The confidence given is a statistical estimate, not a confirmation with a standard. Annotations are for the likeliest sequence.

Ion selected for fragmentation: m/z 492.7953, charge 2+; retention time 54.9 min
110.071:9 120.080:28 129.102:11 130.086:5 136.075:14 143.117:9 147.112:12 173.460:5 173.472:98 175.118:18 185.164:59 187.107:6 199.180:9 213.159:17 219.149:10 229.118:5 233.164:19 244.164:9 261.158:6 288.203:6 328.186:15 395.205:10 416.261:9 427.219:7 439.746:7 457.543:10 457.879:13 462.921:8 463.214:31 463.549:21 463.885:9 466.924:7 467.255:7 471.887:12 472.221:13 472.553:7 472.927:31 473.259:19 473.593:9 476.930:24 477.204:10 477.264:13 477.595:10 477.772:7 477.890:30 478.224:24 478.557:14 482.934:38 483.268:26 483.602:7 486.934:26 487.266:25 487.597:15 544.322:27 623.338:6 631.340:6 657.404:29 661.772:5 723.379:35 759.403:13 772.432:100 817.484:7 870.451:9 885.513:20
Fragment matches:
y6: 772.432
a2: 185.164
y5: 657.404
y4: 544.322
y7: 885.513
y1: 175.118
b2: 213.159
b3: 328.186
y3: 416.261
y2: 288.203
Potential peptides:
1) VLDLQQIR | 99%
Mods: none; Chemical formula: C43H77N13O13; Precursor error: -0.3 ppm; Intensity explained: 27%; Protein: 26S proteasome non-ATPase regulatory subunit 13 (PSMD13, A0A5G2R6X9); Species: Sus scrofa; Neutral mass: 983.576 Da

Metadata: Organism: Sus scrofa. Recorded for this sample: material: vocal fold; treatment: decellularized. For digestion, trypsin was used. Instrument for these spectra: Orbitrap Fusion.